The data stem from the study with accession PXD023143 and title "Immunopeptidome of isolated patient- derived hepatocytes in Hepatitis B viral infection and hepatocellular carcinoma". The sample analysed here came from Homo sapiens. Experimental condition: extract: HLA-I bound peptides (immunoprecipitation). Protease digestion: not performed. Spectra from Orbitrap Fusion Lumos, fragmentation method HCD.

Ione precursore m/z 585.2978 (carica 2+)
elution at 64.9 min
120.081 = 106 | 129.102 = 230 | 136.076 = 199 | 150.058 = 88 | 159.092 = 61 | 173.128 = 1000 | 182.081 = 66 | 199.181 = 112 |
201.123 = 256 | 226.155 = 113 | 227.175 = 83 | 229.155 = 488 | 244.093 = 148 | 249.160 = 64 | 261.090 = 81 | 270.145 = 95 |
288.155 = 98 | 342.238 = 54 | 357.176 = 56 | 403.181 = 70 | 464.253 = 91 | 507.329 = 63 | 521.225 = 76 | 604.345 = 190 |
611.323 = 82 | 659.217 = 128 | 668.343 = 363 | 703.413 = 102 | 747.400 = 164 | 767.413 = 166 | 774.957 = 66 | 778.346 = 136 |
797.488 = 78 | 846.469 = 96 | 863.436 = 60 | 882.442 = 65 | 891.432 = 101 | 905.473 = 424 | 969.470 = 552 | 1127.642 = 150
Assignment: SISDVGFGM[Oxidation]LK [almost certain, 99%]
Modifications: oxidation on M9
Elemental formula: C51H84N12O17S
Matched intensity: 59%
Cleavages seen: 6 of 10
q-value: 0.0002
Taxon: Homo sapiens
Neutral mass: 1168.581 Da
Peak annotations:
mz,ion
120.081,F immonium
129.102,y1-H2O
173.128,a2
201.123,b2
270.145,b3-H2O
288.155,b3
403.181,b4
464.253,y4
604.345,y6-CH4SO
611.323,y5
668.343,y6
703.413,y7-CH4SO
767.413,y7
882.442,y8
905.473,y9-CH4SO
969.470,y9